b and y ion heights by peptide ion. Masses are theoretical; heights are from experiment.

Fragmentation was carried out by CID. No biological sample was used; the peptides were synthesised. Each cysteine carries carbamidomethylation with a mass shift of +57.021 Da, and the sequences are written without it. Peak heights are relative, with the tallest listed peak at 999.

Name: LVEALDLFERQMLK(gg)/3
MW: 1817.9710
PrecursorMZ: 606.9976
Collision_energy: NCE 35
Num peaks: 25
213.160 130 b2
261.156 100 y1
342.202 30 b3
374.240 60 y2
395.224 20 y5 2+
413.239 20 b4
459.745 20 y6 2+
505.280 20 y3
526.324 30 b5
533.279 20 y7 2+
589.821 110 y8 2+
593.827 30 b10 2+
633.339 10 y4
641.350 10 b6
647.335 50 y9 2+
657.856 90 b11 2+
703.877 130 y10 2+
723.376 50 b12 2+
739.395 170 y11 2+
754.435 20 b7
779.919 30 b13 2+
789.440 40 y5
803.917 999 y12 2+
853.451 160 y13 2+
918.483 10 y6

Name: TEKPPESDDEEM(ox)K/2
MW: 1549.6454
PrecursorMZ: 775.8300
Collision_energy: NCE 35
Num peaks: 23
294.148 20 y2
359.193 30 b3
423.191 20 y3
456.245 20 b4
552.233 50 y4
564.738 50 b10 2+
596.737 150 y10 2+
629.260 80 b11 2+
660.785 340 y11 2+
667.260 70 y5
682.341 60 b6
702.777 10 b12 2+
725.306 20 y12 2+
769.373 20 b7
869.319 60 y7
884.400 50 b8
998.362 30 y8
999.427 100 b9
1095.415 110 y9
1128.469 150 b10
1192.467 999 y10
1257.512 60 b11
1404.547 30 b12

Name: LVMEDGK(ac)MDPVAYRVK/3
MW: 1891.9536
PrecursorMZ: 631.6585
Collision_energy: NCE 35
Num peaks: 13
213.160 60 b2
416.756 50 y7 2+
473.243 10 b4
539.789 20 y9 2+
588.270 30 b5
624.842 10 y10 2+
653.353 60 y11 2+
710.866 80 y12 2+
775.388 200 y13 2+
832.504 40 y7
840.908 999 y14 2+
890.442 70 y15 2+
1061.464 20 b9

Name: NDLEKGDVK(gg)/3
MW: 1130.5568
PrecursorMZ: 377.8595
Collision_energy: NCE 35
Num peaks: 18
180.616 30 y2 2+
230.077 310 b2
261.156 290 y1
266.640 20 y4 2+
329.164 30 b6 2+
330.687 60 y5 2+
343.161 200 b3
360.224 150 y2
386.677 200 b7 2+
395.209 250 y6 2+
436.211 40 b8 2+
451.751 999 y7 2+
472.204 20 b4
475.251 10 y3
509.264 450 y8 2+
532.273 30 y4
660.367 20 y5
772.347 30 b7